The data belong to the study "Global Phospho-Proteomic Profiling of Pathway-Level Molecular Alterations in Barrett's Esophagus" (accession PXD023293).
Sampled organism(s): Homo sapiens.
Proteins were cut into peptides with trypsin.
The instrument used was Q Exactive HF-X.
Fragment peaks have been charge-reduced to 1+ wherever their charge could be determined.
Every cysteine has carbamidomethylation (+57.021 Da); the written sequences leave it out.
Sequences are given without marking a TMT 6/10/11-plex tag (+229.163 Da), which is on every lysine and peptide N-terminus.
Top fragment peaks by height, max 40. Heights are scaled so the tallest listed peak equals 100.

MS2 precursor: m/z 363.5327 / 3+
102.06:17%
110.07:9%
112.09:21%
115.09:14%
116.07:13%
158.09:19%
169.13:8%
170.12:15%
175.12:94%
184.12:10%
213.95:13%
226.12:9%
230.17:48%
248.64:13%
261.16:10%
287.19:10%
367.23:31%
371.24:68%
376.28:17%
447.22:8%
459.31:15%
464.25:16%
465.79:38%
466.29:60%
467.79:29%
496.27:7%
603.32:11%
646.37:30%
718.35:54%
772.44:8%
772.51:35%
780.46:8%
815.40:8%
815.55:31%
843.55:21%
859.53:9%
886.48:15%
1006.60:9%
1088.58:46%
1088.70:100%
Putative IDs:
* GCRDPVR - 0.99
Modifications: only the fixed ones
Theoretical neutral mass: 1087.5760 Da
Matched intensity: 39%
Bonds covered: 6 of 6
Cleavage: one end was not made by the enzyme
Fragment assignments:
m/z 112.09: immonium R-NH3
m/z 158.09: y1-NH3
m/z 175.12: y1
m/z 230.17: intact tag
m/z 287.19: b1
m/z 371.24: y3
m/z 447.22: b2
m/z 603.32: b3
m/z 718.35: b4
m/z 815.40: b5
m/z 1088.58: parent